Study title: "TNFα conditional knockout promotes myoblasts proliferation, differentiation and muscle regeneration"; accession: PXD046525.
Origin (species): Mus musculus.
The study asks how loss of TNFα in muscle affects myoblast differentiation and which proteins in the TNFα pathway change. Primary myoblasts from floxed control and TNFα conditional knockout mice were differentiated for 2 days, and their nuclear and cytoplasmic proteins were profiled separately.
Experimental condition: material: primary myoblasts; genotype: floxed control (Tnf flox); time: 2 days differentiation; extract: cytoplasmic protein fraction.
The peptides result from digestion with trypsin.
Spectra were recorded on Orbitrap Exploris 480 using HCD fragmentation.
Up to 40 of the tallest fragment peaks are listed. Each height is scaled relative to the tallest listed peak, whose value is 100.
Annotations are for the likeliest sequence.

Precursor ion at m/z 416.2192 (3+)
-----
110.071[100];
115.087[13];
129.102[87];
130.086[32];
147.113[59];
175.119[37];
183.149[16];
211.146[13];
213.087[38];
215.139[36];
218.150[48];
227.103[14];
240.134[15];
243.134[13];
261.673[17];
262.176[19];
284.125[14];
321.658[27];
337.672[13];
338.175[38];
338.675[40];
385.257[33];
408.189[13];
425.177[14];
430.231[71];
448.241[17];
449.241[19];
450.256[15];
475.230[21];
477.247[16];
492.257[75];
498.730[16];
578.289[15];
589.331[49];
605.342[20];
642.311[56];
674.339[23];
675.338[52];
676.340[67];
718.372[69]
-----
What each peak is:
* 110.071 = imm. H
* 129.102 = y1-H2O
* 130.086 = y1-NH3
* 147.113 = y1
* 183.149 = int IP-CO
* 211.146 = int IP
* 213.087 = int PD
* 218.150 = y2
* 227.103 = int PE
* 284.125 = int PDA
* 321.658 = y6 2+
* 338.175 = b3-NH3
* 430.231 = y4
* 475.230 = b4-NH3
* 477.247 = int PEHI
* 492.257 = b4
* 605.342 = b5
* 642.311 = y6
Peptide candidates:
1. KPEHIPDPDAK	99%
Molecular formula: C55H87N15O18; Share of listed intensity explained: 55%; Bond coverage: 5 of 10; Source protein: Calreticulin (Calr, P14211); Species: Mus musculus